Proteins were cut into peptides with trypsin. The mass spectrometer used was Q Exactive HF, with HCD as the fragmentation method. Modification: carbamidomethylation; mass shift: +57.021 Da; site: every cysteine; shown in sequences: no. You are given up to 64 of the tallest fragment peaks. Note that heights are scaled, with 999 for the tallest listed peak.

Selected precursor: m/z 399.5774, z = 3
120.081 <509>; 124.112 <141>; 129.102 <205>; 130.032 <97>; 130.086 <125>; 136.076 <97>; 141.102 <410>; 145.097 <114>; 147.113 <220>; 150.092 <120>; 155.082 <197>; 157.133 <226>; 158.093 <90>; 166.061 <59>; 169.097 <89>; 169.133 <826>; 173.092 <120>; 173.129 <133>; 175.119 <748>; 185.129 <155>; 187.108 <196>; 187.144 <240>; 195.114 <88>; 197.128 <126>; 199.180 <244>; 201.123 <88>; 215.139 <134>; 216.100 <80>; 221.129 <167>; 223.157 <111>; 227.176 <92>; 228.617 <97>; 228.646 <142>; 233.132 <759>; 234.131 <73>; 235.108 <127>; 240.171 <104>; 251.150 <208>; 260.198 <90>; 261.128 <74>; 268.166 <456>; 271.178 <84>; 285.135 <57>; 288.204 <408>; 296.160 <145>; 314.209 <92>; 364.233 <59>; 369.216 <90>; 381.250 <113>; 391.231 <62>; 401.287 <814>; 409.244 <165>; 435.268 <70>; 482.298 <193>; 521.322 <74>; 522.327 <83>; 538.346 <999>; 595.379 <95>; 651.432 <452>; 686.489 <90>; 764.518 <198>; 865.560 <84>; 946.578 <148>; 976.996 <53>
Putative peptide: M(ox)LATLIHLLR (confidence 0.99)
Modifications: oxidation on M1
Chemical formula: C54H97N15O13S
Theoretical neutral mass: 1195.7111 Da
Mass error: -0.6 ppm
Bonds covered: 8 of 9
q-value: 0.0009
Residues the ladder does not order: M1-L2
What each peak is:
- 158.09: y1-NH3
- 175.12: y1
- 197.13: b2-CH4SO
- 233.13: a2
- 261.13: b2
- 268.17: b3-CH4SO
- 271.18: y2-NH3
- 288.20: y2
- 364.23: internal LIH
- 369.22: b4-CH4SO
- 401.29: y3
- 482.30: b5-CH4SO
- 521.32: y4-NH3
- 538.35: y4
- 595.38: b6-CH4SO
- 651.43: y5
- 764.52: y6
- 865.56: y7